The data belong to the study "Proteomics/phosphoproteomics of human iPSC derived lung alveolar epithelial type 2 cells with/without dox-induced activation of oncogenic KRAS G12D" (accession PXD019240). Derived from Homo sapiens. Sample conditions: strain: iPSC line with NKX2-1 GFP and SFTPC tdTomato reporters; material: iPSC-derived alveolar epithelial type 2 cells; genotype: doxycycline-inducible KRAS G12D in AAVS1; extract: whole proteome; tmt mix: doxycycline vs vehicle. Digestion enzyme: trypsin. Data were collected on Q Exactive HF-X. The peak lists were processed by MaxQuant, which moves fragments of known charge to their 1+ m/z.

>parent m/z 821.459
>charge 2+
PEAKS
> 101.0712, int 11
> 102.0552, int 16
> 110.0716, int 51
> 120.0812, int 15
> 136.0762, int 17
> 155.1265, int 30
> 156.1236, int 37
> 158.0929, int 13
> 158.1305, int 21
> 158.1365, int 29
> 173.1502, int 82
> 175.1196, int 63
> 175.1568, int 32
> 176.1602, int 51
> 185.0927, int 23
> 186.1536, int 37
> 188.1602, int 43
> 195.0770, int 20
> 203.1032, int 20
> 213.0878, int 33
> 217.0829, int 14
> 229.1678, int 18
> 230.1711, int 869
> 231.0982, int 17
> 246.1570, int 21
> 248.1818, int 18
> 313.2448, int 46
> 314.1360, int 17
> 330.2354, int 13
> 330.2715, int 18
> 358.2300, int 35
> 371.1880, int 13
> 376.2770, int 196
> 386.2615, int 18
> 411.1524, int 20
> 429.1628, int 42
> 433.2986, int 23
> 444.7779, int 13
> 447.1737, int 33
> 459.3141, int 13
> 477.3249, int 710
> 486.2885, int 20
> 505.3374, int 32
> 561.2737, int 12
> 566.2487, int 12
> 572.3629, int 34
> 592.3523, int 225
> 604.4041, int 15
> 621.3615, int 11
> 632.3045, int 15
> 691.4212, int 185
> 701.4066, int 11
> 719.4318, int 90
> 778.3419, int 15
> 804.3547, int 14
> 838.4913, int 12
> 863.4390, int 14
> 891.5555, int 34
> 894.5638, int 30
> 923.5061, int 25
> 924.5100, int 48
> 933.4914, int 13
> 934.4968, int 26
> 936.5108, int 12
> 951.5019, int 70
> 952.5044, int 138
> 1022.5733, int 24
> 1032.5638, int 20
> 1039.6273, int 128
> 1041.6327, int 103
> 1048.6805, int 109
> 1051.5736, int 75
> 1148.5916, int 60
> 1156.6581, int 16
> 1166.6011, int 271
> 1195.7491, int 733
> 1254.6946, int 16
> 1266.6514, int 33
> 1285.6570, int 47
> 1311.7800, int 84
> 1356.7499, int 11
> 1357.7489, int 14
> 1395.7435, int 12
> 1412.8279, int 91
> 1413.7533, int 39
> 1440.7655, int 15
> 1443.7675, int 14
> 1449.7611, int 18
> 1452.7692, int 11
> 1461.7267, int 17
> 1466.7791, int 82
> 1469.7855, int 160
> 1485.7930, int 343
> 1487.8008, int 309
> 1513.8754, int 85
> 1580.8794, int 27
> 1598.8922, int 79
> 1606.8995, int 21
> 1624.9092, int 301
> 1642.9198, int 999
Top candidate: ETTDFK[TMT6plex]VDTK[TMT6plex] (prob. 0.99)
PTMs: a TMT 6/10/11-plex tag on K6 and a TMT 6/10/11-plex tag on K10
Elemental formula: C67[13C]8H122N14[15N]2O24
Monoisotopic mass: 1640.9027 Da
Explained intensity: 43%
Bonds covered: 7 of 9
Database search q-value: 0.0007
Protein match: Filamin-B (FLNB, O75369)
Location: 471-480
Species: Homo sapiens
Measured neutral mass: 1640.903 Da
Stretches of unproven order: E1-T2, T3-D4
Peak assignments: y1+ at 376.2770, y2+ at 477.3249, y3+ at 592.3523, y4+ at 691.4212, y5+ at 1048.6805, y6+ at 1195.7491, b2+ at 231.0982, b4+ at 447.1737, b6+ at 951.5019, b9+ at 1266.6514, y2-H2O+ at 459.3141, b2-H2O+ at 213.0878, b3-H2O+ at 314.1360, b4-H2O+ at 429.1628, b6-H2O+ at 933.4914, b7-H2O+ at 1032.5638, a1+ at 102.0552, a2+ at 203.1032, a6+ at 923.5061, K[TMT6plex]VD internal at 572.3629, FK[TMT6plex]V internal at 604.4041, DFK[TMT6plex]V internal at 719.4318, immonium F at 120.0812, cleaved tag at 230.1711